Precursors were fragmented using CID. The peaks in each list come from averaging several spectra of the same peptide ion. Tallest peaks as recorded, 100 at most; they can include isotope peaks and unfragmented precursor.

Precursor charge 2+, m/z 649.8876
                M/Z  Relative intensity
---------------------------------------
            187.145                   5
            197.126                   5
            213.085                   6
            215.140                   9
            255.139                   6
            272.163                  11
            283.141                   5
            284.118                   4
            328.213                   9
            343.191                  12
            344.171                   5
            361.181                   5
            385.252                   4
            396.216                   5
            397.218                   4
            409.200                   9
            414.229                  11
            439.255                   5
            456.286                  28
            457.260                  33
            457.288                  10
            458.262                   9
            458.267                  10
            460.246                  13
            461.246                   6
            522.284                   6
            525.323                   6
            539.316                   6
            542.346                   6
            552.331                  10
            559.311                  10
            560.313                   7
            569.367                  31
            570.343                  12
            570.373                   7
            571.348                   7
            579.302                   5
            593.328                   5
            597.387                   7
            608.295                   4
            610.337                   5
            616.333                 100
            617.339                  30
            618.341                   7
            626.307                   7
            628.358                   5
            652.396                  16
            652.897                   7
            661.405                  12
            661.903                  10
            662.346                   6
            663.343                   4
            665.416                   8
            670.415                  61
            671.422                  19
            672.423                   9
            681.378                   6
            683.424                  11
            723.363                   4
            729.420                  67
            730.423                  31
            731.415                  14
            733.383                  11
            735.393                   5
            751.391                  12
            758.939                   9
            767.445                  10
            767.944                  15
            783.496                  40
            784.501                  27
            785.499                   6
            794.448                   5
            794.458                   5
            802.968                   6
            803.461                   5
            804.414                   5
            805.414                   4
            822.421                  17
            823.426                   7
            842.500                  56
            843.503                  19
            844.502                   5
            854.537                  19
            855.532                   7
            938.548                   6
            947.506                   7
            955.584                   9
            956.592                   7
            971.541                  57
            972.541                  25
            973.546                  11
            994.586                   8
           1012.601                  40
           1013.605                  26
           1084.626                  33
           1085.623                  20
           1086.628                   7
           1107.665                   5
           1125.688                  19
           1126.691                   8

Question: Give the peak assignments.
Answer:
y3 +ADR	361.181
y4 +V	460.246
y5 +V	559.311
y6 +G	616.333
y7 +L	729.420
y8 +L	842.500
y9 +E	971.541
y10 +L	1084.626
b2 +TL	215.140
b3 +L	328.213
b4 +E	457.260
b5 +L	570.343
b6 +L	683.424
b2-18	197.126
b4-18	439.255
b5-18	552.331
b6-18	665.416
a2	187.145
a5	542.346
b4 isotope	458.262
b4 isotope	458.267
y4 isotope	461.246
y5 isotope	560.313
b5 isotope	571.348
y6 isotope	617.339
y6 2nd isotope	618.341
y7 isotope	730.423
y7 2nd isotope	731.415
y8 isotope	843.503
y8 2nd isotope	844.502
y9 isotope	972.541
y9 2nd isotope	973.546
y10 isotope	1085.623
y10 2nd isotope	1086.628

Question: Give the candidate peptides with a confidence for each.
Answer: TLLELLGVVADR
Conf.: very strong, 99%
Other candidates: n/a

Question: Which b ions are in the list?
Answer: b2, b3, b4, b5 and b6.

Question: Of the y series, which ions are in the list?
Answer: y3, y4, y5, y6, y7, y8, y9 and y10.

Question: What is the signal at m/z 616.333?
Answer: The annotation at m/z 616.333 is y6, which stands for the last 6 residues (GVVADR), charge 1+.